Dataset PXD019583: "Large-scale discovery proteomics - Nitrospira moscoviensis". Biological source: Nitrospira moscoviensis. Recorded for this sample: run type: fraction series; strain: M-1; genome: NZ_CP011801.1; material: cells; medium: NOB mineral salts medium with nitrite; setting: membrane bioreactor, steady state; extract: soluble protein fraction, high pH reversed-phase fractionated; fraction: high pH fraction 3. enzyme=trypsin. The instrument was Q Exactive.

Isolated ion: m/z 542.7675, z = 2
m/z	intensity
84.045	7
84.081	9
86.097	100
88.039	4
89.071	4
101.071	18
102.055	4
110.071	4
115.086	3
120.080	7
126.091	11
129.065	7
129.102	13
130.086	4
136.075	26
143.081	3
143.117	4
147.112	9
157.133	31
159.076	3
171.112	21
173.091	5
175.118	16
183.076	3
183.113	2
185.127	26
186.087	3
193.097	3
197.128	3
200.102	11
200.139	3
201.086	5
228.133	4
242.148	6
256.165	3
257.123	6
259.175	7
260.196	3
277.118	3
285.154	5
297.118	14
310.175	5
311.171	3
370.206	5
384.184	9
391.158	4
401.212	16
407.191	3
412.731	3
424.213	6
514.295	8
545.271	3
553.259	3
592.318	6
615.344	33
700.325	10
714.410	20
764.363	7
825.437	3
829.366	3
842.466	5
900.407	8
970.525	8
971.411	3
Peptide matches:
#1 LAAEFENYK	0.99
PTMs: none; Precursor error: -3.0 ppm; Cleavages seen: 7 of 8; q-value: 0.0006; Protein match: Protein GrpE (grpE, A0A0K2GD65); Location: 64-72; Species: Nitrospira moscoviensis; Neutral mass: 1083.520 Da; Order taken from the database: L1-A2
Peak annotations:
84.045	imm(E-H2O)
84.081	imm(K-NH3)
86.097	imm(L/I)
102.055	imm(E)
115.086	int(AA-CO)
120.080	imm(F)
129.102	y1-H2O
130.086	y1-NH3
136.075	imm(Y)
143.081	int(AA)
147.112	y1
157.133	a2
173.091	int(AE-CO)
183.076	int(AE-H2O)
185.127	b2
201.086	int(AE)
256.165	b3
277.118	int(EF)
310.175	y2
391.158	int(FEN)
407.191	y3-NH3
424.213	y3
553.259	y4
700.325	y5
829.366	y6
900.407	y7
Apparently also in the isolation window: LGAQVTLPER/2 at m/z 542.31, with b2 171.112, y1 175.118, b3 242.148, b4 370.206, y3 401.212, y4 514.295, y5 615.344, y6 714.410, y7 842.466, y9 970.525